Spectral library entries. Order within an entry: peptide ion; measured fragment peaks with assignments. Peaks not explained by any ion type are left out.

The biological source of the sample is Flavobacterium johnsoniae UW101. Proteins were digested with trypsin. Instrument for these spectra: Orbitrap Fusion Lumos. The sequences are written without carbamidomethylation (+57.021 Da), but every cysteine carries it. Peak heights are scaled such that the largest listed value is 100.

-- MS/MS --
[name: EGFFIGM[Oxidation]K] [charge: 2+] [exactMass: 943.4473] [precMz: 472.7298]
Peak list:
m/z 102.054 | ab 5 | annotation a1+;
m/z 120.080 | ab 100 | annotation imm(F);
m/z 129.102 | ab 12 | annotation y1-H2O+;
m/z 130.086 | ab 5 | annotation y1-NH3+;
m/z 147.112 | ab 11 | annotation y1+;
m/z 159.075 | ab 1 | annotation a2+;
m/z 169.060 | ab 7 | annotation b2-H2O+;
m/z 187.071 | ab 4 | annotation b2+;
m/z 205.064 | ab 3 | annotation int. GM[Oxidation];
m/z 230.149 | ab 2 | annotation y2-CH4SO+;
m/z 233.164 | ab 6 | annotation int. FI-CO;
m/z 261.159 | ab 2 | annotation int. FI;
m/z 267.149 | ab 6 | annotation int. FF-CO;
m/z 287.171 | ab 20 | annotation y3-CH4SO+;
m/z 294.148 | ab 5 | annotation y2+;
m/z 295.143 | ab 4 | annotation int. FF;
m/z 316.129 | ab 4 | annotation b3-H2O+;
m/z 318.147 | ab 2 | annotation int. IGM[Oxidation];
m/z 318.180 | ab 2 | annotation int. FIG;
m/z 333.159 | ab 2 | annotation y3-H2O+;
m/z 334.140 | ab 2 | annotation b3+;
m/z 351.169 | ab 37 | annotation y3+;
m/z 400.255 | ab 18 | annotation y4-CH4SO+;
m/z 463.196 | ab 2 | annotation b4-H2O+;
m/z 464.253 | ab 20 | annotation y4+;
m/z 547.323 | ab 13 | annotation y5-CH4SO+;
m/z 611.320 | ab 12 | annotation y5+;
m/z 694.388 | ab 4 | annotation y6-CH4SO+;
m/z 751.415 | ab 4 | annotation y7-CH4SO+
Reliability: firm

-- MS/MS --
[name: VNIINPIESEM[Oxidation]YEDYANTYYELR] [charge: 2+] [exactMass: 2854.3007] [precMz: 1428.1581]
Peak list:
m/z 175.119 | ab 14 | annotation y1+;
m/z 211.144 | ab 13 | annotation int. PI;
m/z 214.118 | ab 100 | annotation b2+;
m/z 216.098 | ab 14 | annotation int. NT;
m/z 228.135 | ab 14 | annotation int. NI;
m/z 288.203 | ab 16 | annotation y2+;
m/z 327.203 | ab 56 | annotation b3+;
m/z 340.185 | ab 14 | annotation int. PIE;
m/z 580.309 | ab 25 | annotation y4+;
m/z 743.374 | ab 23 | annotation y5+;
m/z 844.417 | ab 25 | annotation y6+;
m/z 1029.502 | ab 17 | annotation y8+;
m/z 1192.564 | ab 39 | annotation y9+;
m/z 1307.590 | ab 29 | annotation y10+;
m/z 1436.638 | ab 26 | annotation y11+;
m/z 1599.688 | ab 24 | annotation y12+
Reliability: firm

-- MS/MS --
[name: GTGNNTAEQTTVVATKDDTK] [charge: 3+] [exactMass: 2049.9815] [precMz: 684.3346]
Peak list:
m/z 159.076 | ab 30 | annotation b2+;
m/z 172.072 | ab 22 | annotation int. GN;
m/z 230.149 | ab 24 | annotation y2-H2O+;
m/z 248.160 | ab 95 | annotation y2+;
m/z 439.239 | ab 32 | annotation y8++;
m/z 478.218 | ab 29 | annotation y4+;
m/z 707.358 | ab 49 | annotation y6+;
m/z 718.366 | ab 28 | annotation y13++;
m/z 753.887 | ab 48 | annotation y14++;
m/z 778.394 | ab 96 | annotation y7+;
m/z 877.464 | ab 100 | annotation y8+;
m/z 976.533 | ab 57 | annotation y9+;
m/z 1077.578 | ab 61 | annotation y10+;
m/z 1178.619 | ab 29 | annotation y11+
Reliability: firm

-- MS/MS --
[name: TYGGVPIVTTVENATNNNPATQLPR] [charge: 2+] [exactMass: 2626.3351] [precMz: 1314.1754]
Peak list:
m/z 175.118 | ab 12 | annotation y1+;
m/z 183.149 | ab 28 | annotation int. PI-CO;
m/z 211.143 | ab 51 | annotation int. PI;
m/z 237.123 | ab 25 | annotation a2+;
m/z 265.117 | ab 19 | annotation b2+;
m/z 272.171 | ab 82 | annotation y2+;
m/z 278.113 | ab 8 | annotation int. YGG;
m/z 304.129 | ab 8 | annotation b3-H2O+;
m/z 310.212 | ab 47 | annotation int. VPI;
m/z 322.141 | ab 7 | annotation b3+;
m/z 361.150 | ab 15 | annotation b4-H2O+;
m/z 379.161 | ab 36 | annotation b4+;
m/z 385.255 | ab 33 | annotation y3+;
m/z 411.260 | ab 20 | annotation int. PIVT;
m/z 450.234 | ab 39 | annotation a5+;
m/z 460.219 | ab 24 | annotation b5-H2O+;
m/z 478.228 | ab 19 | annotation b5+;
m/z 512.307 | ab 10 | annotation int. PIVTT;
m/z 513.313 | ab 22 | annotation y4+;
m/z 614.362 | ab 29 | annotation y5+;
m/z 660.373 | ab 9 | annotation a7+;
m/z 670.355 | ab 8 | annotation b7-H2O+;
m/z 685.399 | ab 7 | annotation y6+;
m/z 688.365 | ab 10 | annotation b7+;
m/z 759.440 | ab 7 | annotation a8+;
m/z 782.451 | ab 100 | annotation y7+;
m/z 787.434 | ab 10 | annotation b8+;
m/z 896.494 | ab 36 | annotation y8+;
m/z 1010.537 | ab 34 | annotation y9+;
m/z 1067.055 | ab 7 | annotation y20-NH3++;
m/z 1124.580 | ab 42 | annotation y10+;
m/z 1208.601 | ab 8 | annotation y11-NH3+;
m/z 1225.627 | ab 70 | annotation y11+;
m/z 1279.638 | ab 6 | annotation y12-NH3+;
m/z 1296.664 | ab 40 | annotation y12+;
m/z 1393.685 | ab 11 | annotation y13-NH3+;
m/z 1410.709 | ab 59 | annotation y13+;
m/z 1521.740 | ab 14 | annotation y14-H2O+;
m/z 1522.729 | ab 20 | annotation y14-NH3+;
m/z 1539.749 | ab 83 | annotation y14+;
m/z 1621.797 | ab 7 | annotation y15-NH3+;
m/z 1638.820 | ab 29 | annotation y15+;
m/z 1722.843 | ab 7 | annotation y16-NH3+;
m/z 1739.868 | ab 30 | annotation y16+;
m/z 1823.891 | ab 10 | annotation y17-NH3+;
m/z 1840.914 | ab 57 | annotation y17+;
m/z 1939.983 | ab 27 | annotation y18+
Reliability: firm

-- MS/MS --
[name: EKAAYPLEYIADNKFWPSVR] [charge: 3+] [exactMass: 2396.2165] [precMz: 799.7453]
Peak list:
m/z 175.119 | ab 17 | annotation y1+;
m/z 240.135 | ab 41 | annotation b2-H2O+;
m/z 258.146 | ab 20 | annotation b2+;
m/z 329.182 | ab 36 | annotation b3+;
m/z 340.187 | ab 54 | annotation int. PLE;
m/z 458.272 | ab 85 | annotation y4+;
m/z 503.249 | ab 31 | annotation int. YPLE;
m/z 644.350 | ab 44 | annotation y5+;
m/z 791.423 | ab 54 | annotation y6+;
m/z 917.979 | ab 35 | annotation y15++;
m/z 1033.563 | ab 32 | annotation y8+;
m/z 1148.582 | ab 37 | annotation y9+;
m/z 1219.620 | ab 100 | annotation y10+;
m/z 1332.700 | ab 24 | annotation y11+;
m/z 1333.700 | ab 30 | annotation y11+ isotope;
m/z 1624.828 | ab 25 | annotation y13+
Reliability: firm